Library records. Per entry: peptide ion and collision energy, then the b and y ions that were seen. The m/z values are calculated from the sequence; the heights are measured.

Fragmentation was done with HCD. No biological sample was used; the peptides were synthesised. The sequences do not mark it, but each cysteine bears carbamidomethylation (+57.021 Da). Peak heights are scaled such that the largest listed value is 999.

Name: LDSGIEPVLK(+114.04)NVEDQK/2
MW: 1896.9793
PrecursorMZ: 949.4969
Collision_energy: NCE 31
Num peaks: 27
147.11 50 y1
229.12 100 b2
275.17 160 y2
316.15 60 b3
373.17 400 b4
390.20 120 y3
486.26 130 b5
519.24 130 y4
544.29 40 y8^2+
615.30 180 b6
618.31 80 y5
642.35 310 y10^2+
706.87 30 y11^2+
712.35 20 b7
732.35 330 y6
763.41 30 y12^2+
811.42 60 b8
812.41 30 b14^2+
835.44 60 y14^2+
892.95 60 y15^2+
924.50 40 b9
974.49 260 y7
1087.57 270 y8
1166.64 40 b10
1186.64 60 y9
1283.70 999 y10
1412.74 230 y11

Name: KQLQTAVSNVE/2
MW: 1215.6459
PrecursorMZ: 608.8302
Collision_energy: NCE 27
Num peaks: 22
148.06 410 y1
247.13 539 y2
257.16 30 b2
335.70 130 b6^2+
361.17 50 y3
370.24 90 b3
385.23 270 b7^2+
428.75 90 b8^2+
448.20 180 y4
485.77 200 b9^2+
498.30 120 b4
535.30 639 b10^2+
547.27 40 y5
599.35 110 b5
618.31 20 y6
670.39 360 b6
719.36 30 y7
769.46 749 b7
847.42 20 y8
856.49 230 b8
970.53 999 b9
1069.60 200 b10

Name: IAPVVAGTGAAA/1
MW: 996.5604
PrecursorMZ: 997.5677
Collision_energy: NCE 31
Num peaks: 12
282.18 280 b3
381.25 629 b4
447.22 270 y6
480.32 999 b5
518.26 410 y7
551.36 460 b6
608.38 340 b7
617.33 370 y8
766.45 310 b9
813.45 539 y10
837.48 380 b10
908.52 200 b11

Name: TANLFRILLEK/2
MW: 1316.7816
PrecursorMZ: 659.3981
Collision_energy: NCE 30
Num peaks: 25
147.11 839 y1
173.09 350 b2
276.16 689 y2
287.14 380 b3
352.20 30 b6^2+
389.24 519 y3
400.22 110 b4
408.74 90 b7^2+
465.28 140 b8^2+
502.32 160 y4
516.33 90 y8^2+
521.82 90 b9^2+
573.36 599 y9^2+
586.35 40 b10^2+
608.87 280 y10^2+
615.41 70 y5
703.39 180 b6
771.51 170 y6
816.47 270 b7
918.58 400 y7
929.56 719 b8
1031.66 200 y8
1042.64 999 b9
1145.70 330 y9
1171.68 879 b10

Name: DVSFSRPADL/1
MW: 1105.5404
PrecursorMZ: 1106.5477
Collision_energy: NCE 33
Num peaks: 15
215.10 80 b2
247.13 30 y2
302.13 160 b3
318.17 20 y3
415.22 500 y4
449.20 30 b4
536.24 50 b5
571.32 50 y5
658.35 50 y6
692.34 529 b6
805.42 30 y7
860.43 190 b8
892.45 40 y8
975.45 999 b9
991.52 649 y9

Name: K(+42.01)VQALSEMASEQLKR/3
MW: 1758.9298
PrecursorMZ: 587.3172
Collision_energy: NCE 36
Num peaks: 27
175.12 350 y1
270.18 310 b2
303.21 130 y2
380.72 110 y6^2+
398.24 200 b3
416.24 100 y7^2+
416.30 100 y3
469.28 180 b4
481.76 170 y8^2+
544.36 310 y4
546.28 30 y9^2+
582.36 80 b5
589.80 210 y10^2+
646.34 80 y11^2+
669.39 20 b6
673.40 300 y5
681.86 100 y12^2+
745.89 70 y13^2+
760.43 959 y6
795.42 30 y14^2+
798.44 100 b7
831.47 999 y7
962.51 669 y8
1091.55 310 y9
1178.58 639 y10
1291.67 240 y11
1362.70 90 y12

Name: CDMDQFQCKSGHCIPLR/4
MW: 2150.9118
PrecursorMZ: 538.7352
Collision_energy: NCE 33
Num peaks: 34
175.12 250 y1
193.13 20 y3^2+
276.06 350 b2
288.20 10 y2
329.69 10 y5^2+
385.26 999 y3
398.22 70 y6^2+
407.11 110 b3
409.87 20 y10^3+
426.73 40 y7^2+
470.25 90 y8^2+
498.34 260 y4
498.86 20 b12^3+
501.58 80 y12^3+
522.13 140 b4
534.29 180 y9^2+
544.27 50 y13^3+
582.61 140 y14^3+
614.31 370 y10^2+
626.29 120 y15^3+
650.19 90 b5
658.37 420 y5
664.63 80 y16^3+
678.34 170 y11^2+
747.78 20 b12^2+
751.87 290 y12^2+
795.43 50 y6
797.26 20 b6
815.90 60 y13^2+
852.45 120 y7
873.41 160 y14^2+
939.48 190 y8
1067.58 40 y9
1227.61 20 y10